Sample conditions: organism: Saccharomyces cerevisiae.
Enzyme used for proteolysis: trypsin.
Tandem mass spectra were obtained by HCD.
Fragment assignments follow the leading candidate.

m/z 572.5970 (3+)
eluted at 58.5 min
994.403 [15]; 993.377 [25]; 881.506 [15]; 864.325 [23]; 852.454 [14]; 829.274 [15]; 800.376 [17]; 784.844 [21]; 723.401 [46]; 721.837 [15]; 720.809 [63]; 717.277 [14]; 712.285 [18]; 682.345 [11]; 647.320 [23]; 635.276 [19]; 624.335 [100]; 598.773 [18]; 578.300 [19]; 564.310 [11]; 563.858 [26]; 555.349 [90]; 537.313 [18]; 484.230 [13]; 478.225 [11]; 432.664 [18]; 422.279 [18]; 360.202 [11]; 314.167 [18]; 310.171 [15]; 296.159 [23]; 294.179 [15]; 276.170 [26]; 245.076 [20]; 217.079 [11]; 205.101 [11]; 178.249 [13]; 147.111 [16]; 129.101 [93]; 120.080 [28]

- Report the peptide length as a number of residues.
  It has 14 residues.

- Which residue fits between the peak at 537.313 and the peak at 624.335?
  Gap: 87.022 | Match: serine (S) | Residue mass: 87.032

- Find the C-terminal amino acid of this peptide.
  K, that is, lysine.

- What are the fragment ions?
  120.08 Imm-F; 129.10 y1-H2O; 147.11 y1; 217.08 int N(+0.98)E-CO; 245.08 int N(+0.98)E; 276.17 b2; 294.18 y2; 422.28 y3; 432.66 b7++; 478.23 int SDKF; 537.31 y4; 598.77 y10++; 624.34 y5; 635.28 b5; 712.29 y12-NH3++; 720.81 y12++; 723.40 y6; 784.84 y13++; 852.45 y7; 864.33 b7; 993.38 b8

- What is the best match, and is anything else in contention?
  FKN(+0.98)EDNDEVSDKFK
Probability: 90%

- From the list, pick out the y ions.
  y1, y2, y3, y4, y5, y6, y7, y10, y12 and y13.

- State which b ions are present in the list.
  b2, b5, b7 and b8.

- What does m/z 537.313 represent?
  Assignment for m/z 537.313: y4, i.e. the last 4 residues (DKFK), charge 1+.

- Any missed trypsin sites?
  2, on the C-terminal side of K2 and K12.